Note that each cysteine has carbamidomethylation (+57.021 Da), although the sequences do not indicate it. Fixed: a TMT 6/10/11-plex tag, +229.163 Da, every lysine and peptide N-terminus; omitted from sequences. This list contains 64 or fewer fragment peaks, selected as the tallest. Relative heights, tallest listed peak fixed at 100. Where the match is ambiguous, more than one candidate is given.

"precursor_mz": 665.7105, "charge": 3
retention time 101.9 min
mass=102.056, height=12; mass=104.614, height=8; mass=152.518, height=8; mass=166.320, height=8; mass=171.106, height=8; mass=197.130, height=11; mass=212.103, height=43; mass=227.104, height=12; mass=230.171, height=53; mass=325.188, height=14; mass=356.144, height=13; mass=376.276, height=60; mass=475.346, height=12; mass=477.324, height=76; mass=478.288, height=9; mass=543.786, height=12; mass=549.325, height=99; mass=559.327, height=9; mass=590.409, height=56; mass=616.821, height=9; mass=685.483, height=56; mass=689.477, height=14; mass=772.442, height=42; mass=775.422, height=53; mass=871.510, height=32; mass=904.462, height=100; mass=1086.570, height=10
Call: TFAPEEISAMVLTK
Est. probability: 99%
Modifications: only the fixed ones
Formula: C85[13C]8H153N17[15N]2O26S
Mass error: -3.4 ppm
Matched intensity: 68%
Bonds covered: 8 of 13
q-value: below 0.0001
Source protein: Endoplasmic reticulum chaperone BIP (hspa5, Q7SZD3)
Protein positions: 137-150
Observed mass: 1994.110 Da
Fragment ions: 102.056 [imm. E], 227.104 [internal PE], 230.171 [whole tag], 356.144 [internal PEE], 376.276 [y_1], 477.324 [y_2], 478.288 [b_2], 549.325 [b_3], 590.409 [y_3], 689.477 [y_4], 775.422 [b_5], 904.462 [b_6], 1086.570 [b_8-H2O]
Probably mixed in: ITDVGGVPNLIPLVK/3 at m/z 665.08, with 475.346 [y_2], 559.327 [b_3], 685.483 [y_4], 772.442 [b_6], 871.510 [b_7]

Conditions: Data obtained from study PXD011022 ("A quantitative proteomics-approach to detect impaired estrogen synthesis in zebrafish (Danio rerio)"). organism=Danio rerio. The sample: material: testis; time: 21 days exposure. The protease used was trypsin. Instrument: Q Exactive.